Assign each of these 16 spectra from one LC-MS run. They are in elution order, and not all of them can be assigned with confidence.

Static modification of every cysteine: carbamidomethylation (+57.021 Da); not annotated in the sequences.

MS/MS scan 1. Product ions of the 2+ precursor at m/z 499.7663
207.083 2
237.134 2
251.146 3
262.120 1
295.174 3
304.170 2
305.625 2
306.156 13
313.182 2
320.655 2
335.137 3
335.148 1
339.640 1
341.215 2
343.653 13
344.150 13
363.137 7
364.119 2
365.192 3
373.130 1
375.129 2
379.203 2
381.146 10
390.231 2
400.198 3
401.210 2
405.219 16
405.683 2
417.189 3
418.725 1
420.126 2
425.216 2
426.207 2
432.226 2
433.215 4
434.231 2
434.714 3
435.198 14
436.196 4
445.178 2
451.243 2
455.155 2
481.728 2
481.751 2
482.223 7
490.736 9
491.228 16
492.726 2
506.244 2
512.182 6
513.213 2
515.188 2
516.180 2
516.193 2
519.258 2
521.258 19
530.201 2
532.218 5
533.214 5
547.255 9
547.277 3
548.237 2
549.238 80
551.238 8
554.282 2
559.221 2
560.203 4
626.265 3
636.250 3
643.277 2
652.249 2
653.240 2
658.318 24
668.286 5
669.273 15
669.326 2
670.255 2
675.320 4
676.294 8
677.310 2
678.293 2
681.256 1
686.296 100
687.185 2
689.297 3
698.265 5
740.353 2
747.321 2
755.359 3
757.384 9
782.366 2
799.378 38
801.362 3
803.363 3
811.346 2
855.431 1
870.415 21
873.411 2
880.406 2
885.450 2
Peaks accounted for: {"434.231": "y4", "521.258": "y5", "658.318": "y6", "757.384": "y7", "379.203": "y7++", "885.450": "y8", "341.215": "b3", "320.655": "y6-H2O++", "740.353": "y7-NH3", "434.714": "y8-NH3++"}
Rank 1: IQVHSTASR
Confidence in the match: fairly high
Other possibilities: n/a
Theoretical neutral mass: 997.5305 Da

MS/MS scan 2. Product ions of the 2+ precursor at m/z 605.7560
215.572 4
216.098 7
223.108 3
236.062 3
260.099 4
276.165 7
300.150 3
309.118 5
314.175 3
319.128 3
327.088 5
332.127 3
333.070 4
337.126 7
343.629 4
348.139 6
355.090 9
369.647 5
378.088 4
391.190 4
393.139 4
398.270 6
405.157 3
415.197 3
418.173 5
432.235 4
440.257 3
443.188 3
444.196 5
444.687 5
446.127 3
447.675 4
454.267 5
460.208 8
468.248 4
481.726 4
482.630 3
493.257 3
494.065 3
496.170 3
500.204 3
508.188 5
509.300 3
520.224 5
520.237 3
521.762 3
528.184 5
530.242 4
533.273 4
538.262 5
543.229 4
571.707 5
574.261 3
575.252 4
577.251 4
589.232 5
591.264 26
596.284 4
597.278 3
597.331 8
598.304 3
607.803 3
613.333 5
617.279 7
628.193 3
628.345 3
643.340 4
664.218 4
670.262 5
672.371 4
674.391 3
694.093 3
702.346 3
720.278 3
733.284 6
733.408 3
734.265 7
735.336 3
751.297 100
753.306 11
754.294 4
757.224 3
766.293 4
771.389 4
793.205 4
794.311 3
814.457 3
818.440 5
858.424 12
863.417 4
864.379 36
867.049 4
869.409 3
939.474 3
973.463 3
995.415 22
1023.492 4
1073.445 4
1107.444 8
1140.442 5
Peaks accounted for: {"276.165": "y2", "391.190": "y3", "520.237": "y4", "591.264": "y5", "751.297": "y6", "864.379": "y7", "995.415": "y8", "216.098": "b2", "733.284": "y6-H2O", "734.265": "y6-NH3", "443.188": "b4-NH3", "405.157": "internal-MIC"}
Rank 1: SQMICAEDTR
Confidence in the match: high
Other possibilities: n/a
Theoretical neutral mass: 1209.5118 Da

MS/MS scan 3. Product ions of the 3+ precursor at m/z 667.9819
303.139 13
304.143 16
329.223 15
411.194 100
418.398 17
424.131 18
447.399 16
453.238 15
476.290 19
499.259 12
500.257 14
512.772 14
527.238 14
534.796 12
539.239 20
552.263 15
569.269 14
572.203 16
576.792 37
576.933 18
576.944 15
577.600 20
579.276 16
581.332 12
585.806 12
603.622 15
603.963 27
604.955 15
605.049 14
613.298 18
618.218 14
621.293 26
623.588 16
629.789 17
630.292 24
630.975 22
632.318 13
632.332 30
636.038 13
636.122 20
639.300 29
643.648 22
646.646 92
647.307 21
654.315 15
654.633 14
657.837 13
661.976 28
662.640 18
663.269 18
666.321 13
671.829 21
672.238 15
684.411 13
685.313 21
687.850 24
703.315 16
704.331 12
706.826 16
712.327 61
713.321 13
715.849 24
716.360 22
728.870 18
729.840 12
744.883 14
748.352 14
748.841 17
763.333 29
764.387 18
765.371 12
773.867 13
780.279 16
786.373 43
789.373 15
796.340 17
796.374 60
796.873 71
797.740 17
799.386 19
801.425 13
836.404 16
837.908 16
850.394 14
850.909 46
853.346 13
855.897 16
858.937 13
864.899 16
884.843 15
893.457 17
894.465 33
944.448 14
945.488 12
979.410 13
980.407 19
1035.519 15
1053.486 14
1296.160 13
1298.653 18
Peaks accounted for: {"303.139": "y2", "763.333": "y6", "979.410": "y8", "712.327": "y12++", "796.374": "y14++", "864.899": "y15++", "576.933": "y15+++", "411.194": "b4", "579.276": "b6", "576.792": "b11++", "850.394": "b16++", "703.315": "y12-H2O++", "855.897": "y15-H2O++", "646.646": "p-CH4SO+++", "661.976": "p-H2O+++", "796.873": "y14++ iso1"}
Rank 1: SSVHPAPPLHESM(ox)ALEHF
Confidence in the match: fairly high
Other possibilities: n/a
Theoretical neutral mass: 2000.9414 Da

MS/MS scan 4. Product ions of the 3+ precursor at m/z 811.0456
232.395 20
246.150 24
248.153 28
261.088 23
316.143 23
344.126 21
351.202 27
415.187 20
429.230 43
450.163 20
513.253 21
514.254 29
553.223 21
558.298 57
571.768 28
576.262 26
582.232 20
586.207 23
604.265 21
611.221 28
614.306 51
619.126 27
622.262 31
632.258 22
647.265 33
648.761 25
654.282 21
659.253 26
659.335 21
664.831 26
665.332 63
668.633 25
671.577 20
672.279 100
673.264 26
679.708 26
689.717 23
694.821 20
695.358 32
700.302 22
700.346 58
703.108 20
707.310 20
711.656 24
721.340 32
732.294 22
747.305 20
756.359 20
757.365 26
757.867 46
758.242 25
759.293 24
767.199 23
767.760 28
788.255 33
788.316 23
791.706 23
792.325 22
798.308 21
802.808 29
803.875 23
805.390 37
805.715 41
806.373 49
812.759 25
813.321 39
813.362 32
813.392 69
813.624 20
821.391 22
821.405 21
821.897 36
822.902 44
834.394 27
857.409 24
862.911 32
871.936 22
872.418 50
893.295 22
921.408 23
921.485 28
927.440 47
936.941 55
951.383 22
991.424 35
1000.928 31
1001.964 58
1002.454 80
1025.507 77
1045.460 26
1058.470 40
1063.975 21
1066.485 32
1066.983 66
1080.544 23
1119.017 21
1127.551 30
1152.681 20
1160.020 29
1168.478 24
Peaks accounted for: {"246.150": "y2", "857.409": "y7", "1025.507": "y9", "513.253": "y9++", "614.306": "y11++", "664.831": "y12++", "700.346": "y13++", "757.365": "y14++", "821.405": "y15++", "871.936": "y16++", "1001.964": "y18++", "1066.485": "y19++", "429.230": "b4", "862.911": "y16-H2O++", "927.440": "y17-H2O++", "805.390": "p-NH3+++", "757.867": "y14++ iso1", "1066.983": "y19++ iso1"}
Rank 1: LSVEMETQNATTTPAYHPVDAR
Confidence in the match: fairly high
Other possibilities: n/a
Theoretical neutral mass: 2430.1485 Da

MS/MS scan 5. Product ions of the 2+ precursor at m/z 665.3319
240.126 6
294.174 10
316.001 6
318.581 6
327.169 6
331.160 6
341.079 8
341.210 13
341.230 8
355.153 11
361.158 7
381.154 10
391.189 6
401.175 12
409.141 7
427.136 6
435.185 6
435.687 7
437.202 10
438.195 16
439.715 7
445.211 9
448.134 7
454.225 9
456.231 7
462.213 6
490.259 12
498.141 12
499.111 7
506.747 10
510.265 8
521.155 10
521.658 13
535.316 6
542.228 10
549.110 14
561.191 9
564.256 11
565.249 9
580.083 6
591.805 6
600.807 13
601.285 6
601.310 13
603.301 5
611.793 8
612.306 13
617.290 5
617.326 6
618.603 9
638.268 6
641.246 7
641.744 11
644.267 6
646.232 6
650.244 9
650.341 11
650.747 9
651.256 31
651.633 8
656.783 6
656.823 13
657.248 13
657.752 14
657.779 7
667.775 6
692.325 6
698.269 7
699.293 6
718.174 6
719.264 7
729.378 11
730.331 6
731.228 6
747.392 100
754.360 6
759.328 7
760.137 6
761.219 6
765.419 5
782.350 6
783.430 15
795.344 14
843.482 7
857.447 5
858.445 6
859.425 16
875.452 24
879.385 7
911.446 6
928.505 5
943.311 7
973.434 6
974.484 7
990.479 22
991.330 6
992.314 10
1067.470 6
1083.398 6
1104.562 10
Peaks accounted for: {"535.316": "y4", "650.341": "y5", "747.392": "y6", "875.452": "y7", "990.479": "y8", "600.807": "y10++", "795.344": "b7", "729.378": "y6-H2O", "857.447": "y7-H2O", "591.805": "y10-H2O++", "437.202": "b4-H2O", "565.249": "b5-H2O", "454.225": "internal-PLDQ", "601.285": "internal-PDFLQ", "601.310": "y10++ iso1"}
Rank 1: EPLDQPDFLQK
Confidence in the match: high
Other possibilities: n/a
Theoretical neutral mass: 1328.6612 Da

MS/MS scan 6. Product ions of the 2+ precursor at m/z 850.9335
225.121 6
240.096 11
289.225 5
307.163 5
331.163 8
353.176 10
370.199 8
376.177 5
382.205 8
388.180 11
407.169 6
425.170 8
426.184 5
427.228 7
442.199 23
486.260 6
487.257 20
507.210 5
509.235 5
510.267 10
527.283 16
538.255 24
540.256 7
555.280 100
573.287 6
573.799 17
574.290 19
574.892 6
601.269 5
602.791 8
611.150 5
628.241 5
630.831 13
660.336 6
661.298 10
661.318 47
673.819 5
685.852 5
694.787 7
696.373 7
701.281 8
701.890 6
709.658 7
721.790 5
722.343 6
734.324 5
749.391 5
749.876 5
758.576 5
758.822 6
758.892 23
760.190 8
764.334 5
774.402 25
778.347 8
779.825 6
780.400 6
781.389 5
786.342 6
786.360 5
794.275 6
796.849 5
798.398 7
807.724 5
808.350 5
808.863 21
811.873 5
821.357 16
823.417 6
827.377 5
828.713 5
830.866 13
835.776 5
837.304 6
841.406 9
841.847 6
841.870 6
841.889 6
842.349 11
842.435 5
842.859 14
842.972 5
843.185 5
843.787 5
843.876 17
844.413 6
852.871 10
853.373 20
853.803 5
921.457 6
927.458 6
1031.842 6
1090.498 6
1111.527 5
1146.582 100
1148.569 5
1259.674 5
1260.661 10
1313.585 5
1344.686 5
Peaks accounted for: {"487.257": "y4", "574.290": "y5", "661.318": "y6", "774.402": "y7", "921.457": "y8", "1146.582": "y10", "573.799": "y10++", "1259.674": "y11", "442.199": "b4", "555.280": "b5", "780.400": "b7", "927.458": "b8", "685.852": "y12-NH3++", "749.391": "y13-H2O++", "749.876": "y13-NH3++", "425.170": "b4-NH3", "538.255": "b5-NH3", "527.283": "a5", "842.435": "p-NH3++"}
Rank 1: GQQQLPQFLSSPSQR
Confidence in the match: high
Other possibilities: n/a
Theoretical neutral mass: 1699.8642 Da

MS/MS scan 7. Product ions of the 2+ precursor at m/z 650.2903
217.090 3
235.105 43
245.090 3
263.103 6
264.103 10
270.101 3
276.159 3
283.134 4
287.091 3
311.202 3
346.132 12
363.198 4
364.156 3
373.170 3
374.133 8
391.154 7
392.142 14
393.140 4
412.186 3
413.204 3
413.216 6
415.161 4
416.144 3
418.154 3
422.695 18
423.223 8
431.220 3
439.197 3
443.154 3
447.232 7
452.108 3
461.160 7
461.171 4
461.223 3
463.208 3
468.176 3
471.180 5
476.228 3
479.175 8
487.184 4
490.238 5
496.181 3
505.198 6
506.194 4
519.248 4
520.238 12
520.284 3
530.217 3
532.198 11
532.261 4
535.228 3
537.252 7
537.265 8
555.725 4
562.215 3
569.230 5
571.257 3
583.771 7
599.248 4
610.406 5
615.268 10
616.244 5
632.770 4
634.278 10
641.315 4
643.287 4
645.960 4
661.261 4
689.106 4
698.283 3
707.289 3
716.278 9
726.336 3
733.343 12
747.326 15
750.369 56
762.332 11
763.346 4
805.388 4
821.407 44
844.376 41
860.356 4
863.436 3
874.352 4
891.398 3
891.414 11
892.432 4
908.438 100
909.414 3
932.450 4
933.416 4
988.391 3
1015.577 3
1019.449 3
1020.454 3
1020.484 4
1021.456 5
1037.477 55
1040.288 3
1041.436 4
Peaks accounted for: {"276.159": "y2", "423.223": "y3", "537.265": "y4", "750.369": "y6", "821.407": "y7", "908.438": "y8", "1037.477": "y9", "519.248": "y9++", "263.103": "b2", "392.142": "b3", "479.175": "b4", "520.238": "y4-NH3", "634.278": "y5-NH3", "733.343": "y6-NH3", "891.414": "y8-NH3", "1020.454": "y9-NH3", "583.771": "y10-H2O++", "245.090": "b2-H2O", "374.133": "b3-H2O", "461.171": "b4-H2O", "532.198": "b5-H2O", "860.356": "b8-NH3", "235.105": "a2", "364.156": "a3", "505.198": "internal-NNFE"}
Rank 1: DFESAVNNFEK
Confidence in the match: high
Other possibilities: n/a
Theoretical neutral mass: 1298.5779 Da

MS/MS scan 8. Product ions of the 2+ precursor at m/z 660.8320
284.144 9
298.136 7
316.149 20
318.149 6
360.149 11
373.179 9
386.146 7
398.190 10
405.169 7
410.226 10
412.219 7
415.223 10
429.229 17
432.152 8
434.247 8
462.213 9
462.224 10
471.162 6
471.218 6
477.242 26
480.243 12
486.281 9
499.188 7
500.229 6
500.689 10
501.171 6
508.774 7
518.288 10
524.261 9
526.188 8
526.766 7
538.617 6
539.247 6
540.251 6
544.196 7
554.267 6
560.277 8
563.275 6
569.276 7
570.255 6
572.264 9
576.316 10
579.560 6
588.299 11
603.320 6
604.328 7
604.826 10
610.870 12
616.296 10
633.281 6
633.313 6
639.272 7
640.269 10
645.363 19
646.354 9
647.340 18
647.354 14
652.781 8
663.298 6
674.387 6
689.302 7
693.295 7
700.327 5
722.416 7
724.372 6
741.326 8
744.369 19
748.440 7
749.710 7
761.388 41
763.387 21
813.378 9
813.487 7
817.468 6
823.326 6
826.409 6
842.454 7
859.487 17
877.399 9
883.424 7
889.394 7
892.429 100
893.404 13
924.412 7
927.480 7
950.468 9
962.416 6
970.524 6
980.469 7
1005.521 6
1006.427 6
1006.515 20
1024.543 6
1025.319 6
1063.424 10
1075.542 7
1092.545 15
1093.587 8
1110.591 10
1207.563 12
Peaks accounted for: {"477.242": "y4", "576.316": "y5", "647.354": "y6", "761.388": "y7", "892.429": "y8", "1005.521": "y9", "1092.545": "y10", "1207.563": "y11", "316.149": "b3", "429.229": "b4", "560.277": "b5", "744.369": "y7-NH3", "1075.542": "y10-NH3", "298.136": "b3-H2O", "826.409": "b8-H2O", "883.424": "b9-H2O"}
Rank 1: IDSLMNAVGCLK
Confidence in the match: high
Other possibilities: n/a
Theoretical neutral mass: 1319.6577 Da

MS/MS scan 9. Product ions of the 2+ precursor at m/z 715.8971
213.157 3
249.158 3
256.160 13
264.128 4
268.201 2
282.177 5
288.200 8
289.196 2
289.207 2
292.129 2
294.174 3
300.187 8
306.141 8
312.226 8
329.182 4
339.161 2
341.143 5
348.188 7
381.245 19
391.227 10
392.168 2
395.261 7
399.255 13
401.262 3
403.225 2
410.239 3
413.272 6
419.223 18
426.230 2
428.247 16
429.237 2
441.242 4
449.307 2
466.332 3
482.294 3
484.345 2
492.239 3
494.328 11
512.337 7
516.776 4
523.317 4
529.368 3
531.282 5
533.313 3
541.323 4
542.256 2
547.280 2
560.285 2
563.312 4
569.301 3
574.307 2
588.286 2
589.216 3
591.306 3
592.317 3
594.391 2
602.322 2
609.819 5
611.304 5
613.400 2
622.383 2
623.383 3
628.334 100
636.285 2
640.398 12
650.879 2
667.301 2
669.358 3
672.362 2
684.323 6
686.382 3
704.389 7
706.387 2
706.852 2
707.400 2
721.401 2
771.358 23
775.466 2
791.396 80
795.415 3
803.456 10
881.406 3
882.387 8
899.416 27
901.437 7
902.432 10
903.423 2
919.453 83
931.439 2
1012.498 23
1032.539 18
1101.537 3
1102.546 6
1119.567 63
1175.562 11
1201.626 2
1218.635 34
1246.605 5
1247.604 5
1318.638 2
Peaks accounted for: {"288.200": "y2", "403.225": "y3", "531.282": "y4", "628.334": "y5", "791.396": "y6", "919.453": "y7", "1032.539": "y8", "516.776": "y8++", "1119.567": "y9", "560.285": "y9++", "1218.635": "y10", "609.819": "y10++", "213.157": "b2", "312.226": "b3", "399.255": "b4", "512.337": "b5", "640.398": "b6", "803.456": "b7", "611.304": "y5-NH3", "901.437": "y7-H2O", "902.432": "y7-NH3", "1102.546": "y9-NH3", "381.245": "b4-H2O", "494.328": "b5-H2O", "622.383": "b6-H2O", "484.345": "a5", "775.466": "a7", "282.177": "internal-IVS-H2O", "300.187": "internal-IVS", "341.143": "internal-PQD", "413.272": "internal-IVSL", "428.247": "internal-VSLQ", "492.239": "internal-SLQY"}
Rank 1: VIVSLQYPQDLR
Confidence in the match: high
Other possibilities: n/a
Theoretical neutral mass: 1429.7929 Da
Further peaks fit a co-eluting peptide: IAAYIQSDQFFK, 2+, precursor 715.86. Ions: b4 419.223, y3 441.242, y4 569.301, y5 684.323, y6 771.358, y7 899.416, y8 1012.498, y9 1175.562

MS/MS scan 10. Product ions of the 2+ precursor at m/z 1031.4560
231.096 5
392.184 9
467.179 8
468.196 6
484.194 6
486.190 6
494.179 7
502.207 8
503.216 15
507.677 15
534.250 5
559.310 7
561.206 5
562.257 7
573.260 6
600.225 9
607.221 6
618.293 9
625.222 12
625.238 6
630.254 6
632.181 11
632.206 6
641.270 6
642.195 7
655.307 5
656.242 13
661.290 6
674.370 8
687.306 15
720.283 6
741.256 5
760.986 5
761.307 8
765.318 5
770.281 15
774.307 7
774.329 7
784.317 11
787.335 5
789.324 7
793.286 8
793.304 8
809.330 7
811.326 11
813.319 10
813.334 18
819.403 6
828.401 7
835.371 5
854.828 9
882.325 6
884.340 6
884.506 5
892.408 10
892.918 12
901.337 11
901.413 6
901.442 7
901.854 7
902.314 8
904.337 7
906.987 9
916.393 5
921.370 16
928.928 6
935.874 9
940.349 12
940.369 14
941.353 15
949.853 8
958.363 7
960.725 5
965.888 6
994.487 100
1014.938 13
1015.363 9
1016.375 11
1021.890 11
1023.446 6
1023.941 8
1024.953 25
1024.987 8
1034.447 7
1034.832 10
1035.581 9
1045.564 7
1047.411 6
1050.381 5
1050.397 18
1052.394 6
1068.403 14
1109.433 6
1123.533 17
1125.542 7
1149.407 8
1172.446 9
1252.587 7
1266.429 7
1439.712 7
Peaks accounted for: {"687.306": "y5", "994.487": "y8", "1123.533": "y9", "892.408": "y15++", "625.222": "b5", "811.326": "b7", "1068.403": "b9", "392.184": "y3-NH3", "607.221": "b5-H2O", "793.304": "b7-H2O", "921.370": "b8-H2O", "1050.397": "b9-H2O"}
Rank 1: DYMNTSVQEPPLDYSFR
Confidence in the match: fairly high
Other possibilities: n/a
Theoretical neutral mass: 2060.9150 Da

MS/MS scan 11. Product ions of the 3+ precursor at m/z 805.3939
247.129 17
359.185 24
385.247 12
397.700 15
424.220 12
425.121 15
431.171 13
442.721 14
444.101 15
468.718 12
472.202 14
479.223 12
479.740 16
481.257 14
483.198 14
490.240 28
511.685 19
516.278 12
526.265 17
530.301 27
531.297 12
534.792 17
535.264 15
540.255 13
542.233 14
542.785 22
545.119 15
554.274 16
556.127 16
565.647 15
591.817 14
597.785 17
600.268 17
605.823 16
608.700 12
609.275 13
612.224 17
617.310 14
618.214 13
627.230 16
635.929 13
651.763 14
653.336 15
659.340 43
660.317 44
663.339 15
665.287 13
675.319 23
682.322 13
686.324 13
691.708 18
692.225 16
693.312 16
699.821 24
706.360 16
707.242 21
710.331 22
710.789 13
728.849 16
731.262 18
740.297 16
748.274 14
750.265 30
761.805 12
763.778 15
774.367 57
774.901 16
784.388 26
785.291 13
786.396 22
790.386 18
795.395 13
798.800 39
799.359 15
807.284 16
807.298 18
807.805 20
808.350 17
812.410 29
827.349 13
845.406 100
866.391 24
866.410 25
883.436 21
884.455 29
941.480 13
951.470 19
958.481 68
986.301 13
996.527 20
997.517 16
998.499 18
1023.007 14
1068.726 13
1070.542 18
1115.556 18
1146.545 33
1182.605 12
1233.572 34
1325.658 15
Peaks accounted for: {"530.301": "y4", "659.340": "y5", "774.367": "y6", "845.406": "y7", "958.481": "y8", "479.740": "y8++", "1146.545": "y10", "1233.572": "y11", "1023.007": "y20++", "710.331": "b8", "1325.658": "b15", "941.480": "y8-NH3", "693.312": "b8-NH3", "866.391": "b10-H2O", "472.202": "internal-DEVQ"}
Rank 1: NAPSPAATSSLAISGMIADEVQQR
Confidence in the match: low
Other possibilities: NAPSPAATSSIAISGMIADEVQQR [very low]

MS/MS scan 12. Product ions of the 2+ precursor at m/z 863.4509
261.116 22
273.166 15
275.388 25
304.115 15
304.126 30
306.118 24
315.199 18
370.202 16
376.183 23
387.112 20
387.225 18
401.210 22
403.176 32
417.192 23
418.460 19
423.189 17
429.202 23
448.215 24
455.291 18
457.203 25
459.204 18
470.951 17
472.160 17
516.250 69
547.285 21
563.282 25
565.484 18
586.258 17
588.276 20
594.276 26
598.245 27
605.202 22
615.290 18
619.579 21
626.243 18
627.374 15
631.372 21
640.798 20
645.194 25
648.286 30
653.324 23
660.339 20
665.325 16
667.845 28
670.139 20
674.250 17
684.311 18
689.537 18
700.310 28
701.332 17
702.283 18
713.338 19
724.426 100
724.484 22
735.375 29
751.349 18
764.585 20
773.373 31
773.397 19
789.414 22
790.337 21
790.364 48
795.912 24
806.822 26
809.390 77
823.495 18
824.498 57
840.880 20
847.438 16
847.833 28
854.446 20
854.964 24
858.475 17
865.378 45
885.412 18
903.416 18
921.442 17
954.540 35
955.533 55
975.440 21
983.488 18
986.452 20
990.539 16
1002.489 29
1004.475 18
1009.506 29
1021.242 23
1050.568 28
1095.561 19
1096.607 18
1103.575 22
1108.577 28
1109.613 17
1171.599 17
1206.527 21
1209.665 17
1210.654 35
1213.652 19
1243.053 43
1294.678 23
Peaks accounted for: {"401.210": "y3", "627.374": "y5", "724.426": "y6", "823.495": "y7", "954.540": "y8", "1096.607": "y10", "1210.654": "y11", "304.115": "b3", "403.176": "b4", "701.332": "b7", "903.416": "b9", "1002.489": "b10", "684.311": "b7-NH3", "885.412": "b9-H2O", "854.446": "p-H2O++"}
Rank 1: TSDVLNAAMVPLIEPR
Confidence in the match: high
Other possibilities: n/a
Theoretical neutral mass: 1724.9131 Da

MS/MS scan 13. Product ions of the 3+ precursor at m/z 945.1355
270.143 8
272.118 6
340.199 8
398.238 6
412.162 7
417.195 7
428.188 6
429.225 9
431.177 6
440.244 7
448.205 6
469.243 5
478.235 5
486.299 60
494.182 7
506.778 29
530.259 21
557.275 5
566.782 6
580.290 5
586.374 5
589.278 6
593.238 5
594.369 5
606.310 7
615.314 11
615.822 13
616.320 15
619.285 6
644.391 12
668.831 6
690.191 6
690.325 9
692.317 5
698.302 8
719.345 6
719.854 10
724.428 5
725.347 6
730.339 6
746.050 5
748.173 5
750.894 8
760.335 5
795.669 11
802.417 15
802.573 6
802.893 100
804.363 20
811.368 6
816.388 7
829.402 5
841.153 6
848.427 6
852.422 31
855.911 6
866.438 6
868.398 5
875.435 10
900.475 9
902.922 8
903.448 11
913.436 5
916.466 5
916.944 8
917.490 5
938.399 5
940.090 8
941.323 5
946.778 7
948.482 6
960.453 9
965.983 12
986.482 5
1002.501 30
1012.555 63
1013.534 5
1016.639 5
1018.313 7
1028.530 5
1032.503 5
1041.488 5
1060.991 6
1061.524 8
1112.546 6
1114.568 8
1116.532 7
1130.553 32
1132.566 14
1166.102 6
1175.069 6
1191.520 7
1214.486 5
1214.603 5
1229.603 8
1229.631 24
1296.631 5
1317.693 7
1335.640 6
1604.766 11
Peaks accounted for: {"486.299": "y4", "802.417": "y7", "1012.555": "y9", "506.778": "y9++", "1335.640": "y11", "1604.766": "y14", "802.893": "y14++", "852.422": "y15++", "916.466": "y17++", "965.983": "y18++", "619.285": "b6", "804.363": "b8", "903.448": "b9", "1002.501": "b10", "1130.553": "b12", "1229.631": "b13", "272.118": "b3-H2O", "1112.546": "b12-H2O", "875.435": "a9", "270.143": "internal-PAT", "398.238": "internal-INAV", "417.195": "internal-SSEI"}
Rank 1: TTSSEINAVVGAVPATCYPICGVPTIR
Confidence in the match: fairly high
Other possibilities: n/a
Theoretical neutral mass: 2832.4150 Da

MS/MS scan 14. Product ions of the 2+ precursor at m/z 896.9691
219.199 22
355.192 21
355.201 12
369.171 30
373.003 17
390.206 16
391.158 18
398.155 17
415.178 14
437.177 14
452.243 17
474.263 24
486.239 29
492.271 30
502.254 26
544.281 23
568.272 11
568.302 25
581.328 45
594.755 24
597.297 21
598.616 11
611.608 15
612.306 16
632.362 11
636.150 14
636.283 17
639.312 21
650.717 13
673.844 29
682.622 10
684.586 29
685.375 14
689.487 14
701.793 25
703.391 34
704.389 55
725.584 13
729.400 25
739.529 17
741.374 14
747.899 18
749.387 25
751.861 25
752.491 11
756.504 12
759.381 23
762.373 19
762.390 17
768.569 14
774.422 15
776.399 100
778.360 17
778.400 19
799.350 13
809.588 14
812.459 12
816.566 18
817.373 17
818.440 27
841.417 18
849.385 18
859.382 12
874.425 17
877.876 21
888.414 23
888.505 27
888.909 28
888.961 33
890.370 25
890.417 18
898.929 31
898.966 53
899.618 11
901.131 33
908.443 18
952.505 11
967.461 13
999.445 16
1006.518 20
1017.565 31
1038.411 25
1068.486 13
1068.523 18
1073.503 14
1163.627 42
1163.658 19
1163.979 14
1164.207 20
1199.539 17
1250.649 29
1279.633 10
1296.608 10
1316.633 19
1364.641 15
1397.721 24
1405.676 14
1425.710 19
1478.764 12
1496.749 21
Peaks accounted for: {"632.362": "y6", "703.391": "y7", "774.422": "y8", "1163.627": "y11", "1250.649": "y12", "1397.721": "y13", "747.899": "y14++", "776.399": "y15++", "685.375": "y7-H2O", "612.306": "b6-H2O", "759.381": "b7-H2O", "888.414": "b8-H2O", "1073.503": "b10-NH3"}
Rank 1: LQGPFSFELAAESIGVK
Confidence in the match: high
Other possibilities: n/a
Theoretical neutral mass: 1791.9407 Da

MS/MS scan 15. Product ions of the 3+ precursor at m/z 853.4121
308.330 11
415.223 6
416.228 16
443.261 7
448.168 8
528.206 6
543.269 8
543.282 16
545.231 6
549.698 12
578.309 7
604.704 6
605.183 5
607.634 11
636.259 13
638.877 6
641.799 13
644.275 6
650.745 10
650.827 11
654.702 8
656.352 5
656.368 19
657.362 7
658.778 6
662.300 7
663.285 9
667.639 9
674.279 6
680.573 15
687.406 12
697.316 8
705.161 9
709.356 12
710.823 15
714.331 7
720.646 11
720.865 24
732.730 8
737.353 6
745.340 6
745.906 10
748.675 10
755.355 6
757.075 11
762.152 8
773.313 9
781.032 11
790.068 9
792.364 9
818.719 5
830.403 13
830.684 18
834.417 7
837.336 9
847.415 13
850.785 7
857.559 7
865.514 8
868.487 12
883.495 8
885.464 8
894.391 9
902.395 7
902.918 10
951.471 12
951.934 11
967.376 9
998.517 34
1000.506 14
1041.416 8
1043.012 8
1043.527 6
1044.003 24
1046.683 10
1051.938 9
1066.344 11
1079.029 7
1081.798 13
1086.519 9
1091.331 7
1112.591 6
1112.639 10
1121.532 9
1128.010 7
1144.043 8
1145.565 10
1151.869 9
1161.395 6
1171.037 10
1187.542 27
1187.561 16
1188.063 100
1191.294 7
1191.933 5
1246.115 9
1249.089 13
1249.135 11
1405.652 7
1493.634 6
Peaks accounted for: {"415.223": "y5", "543.282": "y6", "656.368": "y7", "883.495": "y9", "998.517": "y10", "1043.012": "y19++", "1086.519": "y20++", "1144.043": "y21++", "1187.561": "y22++", "662.300": "b7", "902.395": "b16++", "951.934": "b17++", "644.275": "b7-H2O", "773.313": "b8-H2O", "658.778": "b12-H2O++", "847.415": "p-H2O+++"}
Rank 1: ALSDSSTEFMHQIIDQVLQGGPGK
Confidence in the match: fairly high
Other possibilities: n/a
Theoretical neutral mass: 2557.2483 Da

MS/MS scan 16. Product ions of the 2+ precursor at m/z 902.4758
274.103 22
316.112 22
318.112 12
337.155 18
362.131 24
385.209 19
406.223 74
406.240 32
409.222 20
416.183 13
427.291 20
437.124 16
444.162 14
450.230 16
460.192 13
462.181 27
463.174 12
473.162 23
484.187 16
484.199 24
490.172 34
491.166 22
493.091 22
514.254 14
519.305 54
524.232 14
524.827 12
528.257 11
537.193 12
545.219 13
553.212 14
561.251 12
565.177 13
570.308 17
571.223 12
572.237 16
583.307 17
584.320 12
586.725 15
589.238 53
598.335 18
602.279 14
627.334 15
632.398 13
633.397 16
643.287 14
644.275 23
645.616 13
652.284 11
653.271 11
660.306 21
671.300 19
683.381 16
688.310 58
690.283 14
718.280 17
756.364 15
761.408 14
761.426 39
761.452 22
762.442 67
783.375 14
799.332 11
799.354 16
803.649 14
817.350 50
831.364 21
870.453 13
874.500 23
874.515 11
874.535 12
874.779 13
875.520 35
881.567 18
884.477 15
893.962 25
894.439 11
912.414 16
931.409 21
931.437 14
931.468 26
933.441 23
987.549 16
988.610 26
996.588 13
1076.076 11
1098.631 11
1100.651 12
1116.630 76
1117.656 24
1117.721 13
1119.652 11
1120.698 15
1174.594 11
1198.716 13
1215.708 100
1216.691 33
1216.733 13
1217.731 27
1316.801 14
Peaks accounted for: {"406.223": "y4", "519.305": "y5", "632.398": "y6", "761.452": "y7", "874.515": "y8", "1116.630": "y10", "1215.708": "y11", "490.172": "b5", "589.238": "b6", "688.310": "b7", "817.350": "b8", "1098.631": "y10-H2O", "571.223": "b6-H2O", "799.354": "b8-H2O", "912.414": "b9-H2O", "462.181": "a5", "893.962": "p-NH3++", "274.103": "internal-SEG", "316.112": "internal-EGE"}
Rank 1: SSEGEVVELIEIISTAK
Confidence in the match: high
Other possibilities: n/a
Theoretical neutral mass: 1802.9513 Da

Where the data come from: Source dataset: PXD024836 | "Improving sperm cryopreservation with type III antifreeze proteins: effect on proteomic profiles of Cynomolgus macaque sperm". Proteolysis was carried out with trypsin. The instrument in this experiment was timsTOF Pro.